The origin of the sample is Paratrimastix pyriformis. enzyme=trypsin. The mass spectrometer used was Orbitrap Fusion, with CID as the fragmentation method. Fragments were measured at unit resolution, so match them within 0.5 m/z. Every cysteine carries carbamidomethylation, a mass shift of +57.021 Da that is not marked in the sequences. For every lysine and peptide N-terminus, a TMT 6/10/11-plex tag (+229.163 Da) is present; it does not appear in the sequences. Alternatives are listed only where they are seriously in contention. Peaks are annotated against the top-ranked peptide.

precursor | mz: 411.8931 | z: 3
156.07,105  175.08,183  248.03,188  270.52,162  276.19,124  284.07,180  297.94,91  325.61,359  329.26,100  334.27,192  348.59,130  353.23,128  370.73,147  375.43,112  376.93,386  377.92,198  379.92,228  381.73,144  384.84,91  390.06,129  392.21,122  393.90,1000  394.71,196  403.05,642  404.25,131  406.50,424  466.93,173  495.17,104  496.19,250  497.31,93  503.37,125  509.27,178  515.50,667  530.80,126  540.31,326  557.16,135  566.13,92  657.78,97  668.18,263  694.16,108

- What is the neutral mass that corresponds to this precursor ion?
  1232.657 Da, the result of (m/z minus 1.00728) times 3.

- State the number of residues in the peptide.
  A total of 8 residues.

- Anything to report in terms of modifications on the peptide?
  Negative.

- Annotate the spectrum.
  [(175.08, "y1"), (403.05, "y3"), (540.31, "y4"), (270.52, "y4++"), (668.18, "y5"), (495.17, "b2"), (248.03, "b2++"), (566.13, "b3"), (694.16, "b4")]

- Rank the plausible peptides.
  #1 QHAQHLDR	highly likely

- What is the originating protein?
  Hydrogenase maturase (PAPYR_1252, A0ABQ8UWZ2), residues 284 to 291 (shared; other genes: 1).

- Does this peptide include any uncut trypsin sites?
  The peptide contains none.